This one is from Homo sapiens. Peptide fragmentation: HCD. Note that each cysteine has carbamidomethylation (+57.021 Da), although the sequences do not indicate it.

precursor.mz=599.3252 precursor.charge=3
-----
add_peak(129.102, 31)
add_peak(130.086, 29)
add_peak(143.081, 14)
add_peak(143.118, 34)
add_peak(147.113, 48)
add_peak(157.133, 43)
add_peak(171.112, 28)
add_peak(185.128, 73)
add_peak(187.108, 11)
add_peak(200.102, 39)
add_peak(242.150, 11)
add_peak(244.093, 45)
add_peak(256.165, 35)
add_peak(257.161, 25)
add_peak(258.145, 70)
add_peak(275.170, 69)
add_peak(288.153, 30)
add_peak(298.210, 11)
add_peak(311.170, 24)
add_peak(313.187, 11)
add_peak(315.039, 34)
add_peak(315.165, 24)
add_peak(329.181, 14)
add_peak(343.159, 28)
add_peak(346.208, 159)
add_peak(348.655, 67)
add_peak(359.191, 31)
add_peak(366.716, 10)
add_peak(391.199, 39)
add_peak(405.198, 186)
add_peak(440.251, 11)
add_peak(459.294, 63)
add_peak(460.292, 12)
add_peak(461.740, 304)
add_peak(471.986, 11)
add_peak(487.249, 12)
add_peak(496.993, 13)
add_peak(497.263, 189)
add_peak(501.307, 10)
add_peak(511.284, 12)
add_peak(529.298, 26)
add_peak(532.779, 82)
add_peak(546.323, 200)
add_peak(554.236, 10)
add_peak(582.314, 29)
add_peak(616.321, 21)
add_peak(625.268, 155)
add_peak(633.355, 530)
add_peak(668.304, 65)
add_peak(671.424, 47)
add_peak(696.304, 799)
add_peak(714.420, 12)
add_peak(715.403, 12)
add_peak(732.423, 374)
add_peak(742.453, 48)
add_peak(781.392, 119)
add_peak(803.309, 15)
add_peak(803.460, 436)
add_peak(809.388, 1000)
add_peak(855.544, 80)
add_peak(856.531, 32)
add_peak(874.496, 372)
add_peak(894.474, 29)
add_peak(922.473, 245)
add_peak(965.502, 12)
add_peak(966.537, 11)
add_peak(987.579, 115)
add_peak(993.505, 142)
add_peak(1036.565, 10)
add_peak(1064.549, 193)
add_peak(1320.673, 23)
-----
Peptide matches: {"[Gln->pyro-Glu]-QRNDGAAILAAVSSIAQK": "99%"}
Modified residues: cyclisation to pyroglutamate on the N-terminus; Elemental formula: C76H130N24O26; Share of listed intensity explained: 92%; Protein: NADH-ubiquinone oxidoreductase 75 kDa subunit, mitochondrial (NDUFS1, P28331)
Ion assignments: 129.102 (y1-H2O), 130.086 (y1-NH3), 143.081 (internal-AA), 143.118 (internal-AV-CO), 147.113 (y1), 157.133 (internal-AI-CO), 171.112 (internal-AV), 185.128 (internal-AI), 187.108 (internal-VS), 200.102 (internal-AQ), 242.150 (internal-AAV), 244.093 (internal-DGA), 256.165 (internal-AAI), 257.161 (y2-H2O), 258.145 (y2-NH3), 275.170 (y2), 288.153 (internal-SSI), 298.210 (internal-AIL), 313.187 (internal-IAQ), 329.181 (y3-NH3), 346.208 (y3), 348.655 (b7²⁺), 359.191 (internal-SSIA), 366.716 (y7²⁺), 405.198 (b8²⁺), 459.294 (y4), 461.740 (b9²⁺), 497.263 (b10²⁺), 529.298 (y5-NH3), 532.779 (b11²⁺), 546.323 (y5), 554.236 (b5), 582.314 (b12²⁺), 625.268 (b6), 633.355 (y6), 696.304 (b7), 715.403 (y7-NH3), 732.423 (y7), 781.392 (a8), 803.460 (y8), 809.388 (b8), 874.496 (y9), 894.474 (a9), 922.473 (b9), 987.579 (y10), 993.505 (b10), 1064.549 (b11)